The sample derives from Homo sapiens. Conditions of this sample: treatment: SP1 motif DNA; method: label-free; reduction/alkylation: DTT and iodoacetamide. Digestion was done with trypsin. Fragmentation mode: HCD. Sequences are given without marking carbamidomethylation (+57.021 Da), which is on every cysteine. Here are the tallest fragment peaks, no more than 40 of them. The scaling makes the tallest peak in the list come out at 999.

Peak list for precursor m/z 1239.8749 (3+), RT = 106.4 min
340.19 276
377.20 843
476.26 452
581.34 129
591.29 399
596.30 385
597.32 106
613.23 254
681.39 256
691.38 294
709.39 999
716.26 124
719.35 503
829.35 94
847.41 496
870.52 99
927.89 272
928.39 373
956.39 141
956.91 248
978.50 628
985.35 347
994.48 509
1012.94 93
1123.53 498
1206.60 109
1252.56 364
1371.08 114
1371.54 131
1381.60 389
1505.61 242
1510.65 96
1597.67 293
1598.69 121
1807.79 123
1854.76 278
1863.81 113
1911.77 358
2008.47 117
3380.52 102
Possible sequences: {"LPIEGAGAPGDPMDQEDLGPCSEEEEFQQDVMAR": "very strong"}
Chemical formula: C154H237N41O60S3; Error: +3.0 ppm; Cleavages seen: 18 of 33; Protein: DNA polymerase subunit gamma-1 (POLG, P54098); Protein positions: 513-546; Protein's organism: Homo sapiens
Annotated peaks:
ion	m/z
b8	709.39
y3	377.20
b11	978.50
y8	994.48
y6	719.35
y9	1123.53
y7	847.41
y4	476.26
y5	591.29
y11	1381.60
y15++ 13C	928.39
y10	1252.56
y16	1911.77
b8-H2O	691.38
y13	1597.67
y15	1854.76
PIE internal	340.19
y15++	927.89
a8	681.39
PGDPMD internal	613.23
y16++	956.39
b6	581.34
PMDQED internal	716.26
b19	1863.81
b13	1206.60
y12	1510.65
y17++	1012.94